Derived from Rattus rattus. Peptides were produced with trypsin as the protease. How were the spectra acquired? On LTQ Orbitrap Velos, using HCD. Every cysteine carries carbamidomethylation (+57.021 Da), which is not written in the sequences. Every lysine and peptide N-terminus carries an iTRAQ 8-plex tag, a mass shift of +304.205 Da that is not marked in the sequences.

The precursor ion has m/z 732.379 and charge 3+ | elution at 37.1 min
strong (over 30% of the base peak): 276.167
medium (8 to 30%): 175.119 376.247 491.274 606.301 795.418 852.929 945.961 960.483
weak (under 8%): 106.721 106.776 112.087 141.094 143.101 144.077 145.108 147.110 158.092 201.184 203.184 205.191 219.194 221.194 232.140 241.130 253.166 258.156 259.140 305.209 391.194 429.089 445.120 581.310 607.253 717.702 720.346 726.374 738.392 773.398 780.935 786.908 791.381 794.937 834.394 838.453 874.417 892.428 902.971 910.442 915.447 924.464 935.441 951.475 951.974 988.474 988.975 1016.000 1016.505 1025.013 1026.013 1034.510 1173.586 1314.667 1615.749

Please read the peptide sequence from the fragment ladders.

For precursor m/z 732.379 and charge 3+: neutral mass 2194.115 Da.

y series, reading in from the C-terminus, initial value water plus a proton (19.018):
y1 175.119: +156.101 = R
y2 276.167: +101.048 = T
y3 391.194: +115.027 = D
y? 834.394: +443.200 = a stretch that the mass alone does not identify
y? 935.441: +101.047 = T
y? 1034.510: +99.069 = V
Mass difference, last y ion to MH+: 1160.61 = a stretch that the mass alone does not identify

b ladder (N-terminus first), start = proton (1.007):
b1 376.247: +375.240 = A with the terminal +304.21
b2 491.274: +115.027 = D
b3 606.301: +115.027 = D
b4 720.346: +114.045 = N
b5 791.381: +71.035 = A
b6 892.428: +101.047 = T

From b 892.428, y 1034.510 and the neutral mass: 269.19 = a gap consistent with L/I + R

The steps fix ADDNAT{269.19}VT{443.200}DTR, where a mass stands for residues that they leave open.

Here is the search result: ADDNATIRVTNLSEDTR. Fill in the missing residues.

269.19: IR, 269.185 by calculation
443.200: NLSE, 443.202 by calculation
Its calculated mass is 2194.113 Da, and the precursor gives 2194.115.

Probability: 0.99
Labelled peaks: 112.09 (imm. R-NH3), 158.09 (y1-NH3), 175.12 (y1), 258.16 (y2-H2O), 259.14 (y2-NH3), 276.17 (y2), 305.21 (tag ion), 376.25 (b1), 391.19 (y3), 491.27 (b2), 581.31 (b8^2), 606.30 (b3), 720.35 (b4), 726.37 (precursor-H2O^3), 738.39 (b11^2), 786.91 (y14-NH3^2), 791.38 (b5), 794.94 (b12^2), 795.42 (y14^2), 834.39 (y7), 838.45 (b13^2), 852.93 (y15^2), 874.42 (b6-H2O), 892.43 (b6), 902.97 (b14^2), 910.44 (y16^2), 935.44 (y8), 951.48 (b15-H2O^2), 951.97 (b15-NH3^2), 960.48 (b15^2), 1016.51 (y9-H2O), 1034.51 (y9), 1173.59 (y10-NH3)